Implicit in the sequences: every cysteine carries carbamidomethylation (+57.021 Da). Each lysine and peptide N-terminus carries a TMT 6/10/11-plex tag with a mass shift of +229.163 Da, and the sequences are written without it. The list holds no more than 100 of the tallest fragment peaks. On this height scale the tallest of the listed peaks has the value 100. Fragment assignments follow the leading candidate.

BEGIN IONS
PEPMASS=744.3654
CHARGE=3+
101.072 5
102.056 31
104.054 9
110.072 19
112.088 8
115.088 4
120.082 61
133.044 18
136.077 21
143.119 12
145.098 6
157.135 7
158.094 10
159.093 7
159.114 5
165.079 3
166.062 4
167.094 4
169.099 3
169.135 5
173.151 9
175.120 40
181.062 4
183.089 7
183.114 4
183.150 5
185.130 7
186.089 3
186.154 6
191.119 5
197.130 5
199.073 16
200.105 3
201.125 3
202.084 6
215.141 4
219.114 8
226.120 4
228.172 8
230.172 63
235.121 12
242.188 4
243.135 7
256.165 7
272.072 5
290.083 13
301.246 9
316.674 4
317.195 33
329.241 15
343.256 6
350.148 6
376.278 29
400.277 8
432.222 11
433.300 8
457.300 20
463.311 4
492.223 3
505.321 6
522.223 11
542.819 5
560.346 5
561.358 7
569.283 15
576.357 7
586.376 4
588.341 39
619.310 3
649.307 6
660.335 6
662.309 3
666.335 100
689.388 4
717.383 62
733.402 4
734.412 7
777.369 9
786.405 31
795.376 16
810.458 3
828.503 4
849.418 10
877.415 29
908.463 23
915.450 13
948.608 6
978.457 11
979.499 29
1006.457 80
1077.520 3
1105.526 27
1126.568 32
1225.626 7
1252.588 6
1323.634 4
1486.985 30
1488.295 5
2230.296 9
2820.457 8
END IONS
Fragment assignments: {"666.335": "y6", "1006.457": "b7", "230.172": "cleaved tag", "717.383": "b5", "120.082": "F immonium", "175.120": "y1", "588.341": "b4", "317.195": "y3", "1126.568": "y10", "102.056": "E immonium", "979.499": "y9", "877.415": "b6", "1105.526": "b8", "908.463": "y8", "457.300": "b3", "110.072": "H immonium", "133.044": "C(cam) immonium", "795.376": "y7", "569.283": "y5", "329.241": "b1", "290.083": "int EC", "235.121": "int PH", "432.222": "y4", "978.457": "a7", "158.094": "y1-17", "849.418": "a6", "777.369": "y7-18", "301.246": "a1", "104.054": "M immonium", "112.088": "R-17 immonium", "400.277": "b2", "219.114": "int FA", "185.130": "int AL", "157.135": "int AL-28", "243.135": "int LE", "1252.588": "b9", "649.307": "y6-17", "350.148": "int PHD", "191.119": "int FA-28", "560.346": "a4", "272.072": "int EC-18", "689.388": "a5", "1323.634": "b10", "215.141": "int LE-28", "492.223": "int PHDAA"}
Best hit: VAGMECEVFALEPHDAAR 0.99
PTMs: only the fixed ones | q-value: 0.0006

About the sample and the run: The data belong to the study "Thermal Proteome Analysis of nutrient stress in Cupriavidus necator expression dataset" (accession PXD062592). The sample is from Cupriavidus necator H16. Sample conditions: strain: H16; material: cells. Digestion enzyme: trypsin. Acquired on Q Exactive. Peaks come from MaxQuant's processed lists, in which most multiply charged fragments are given as 1+.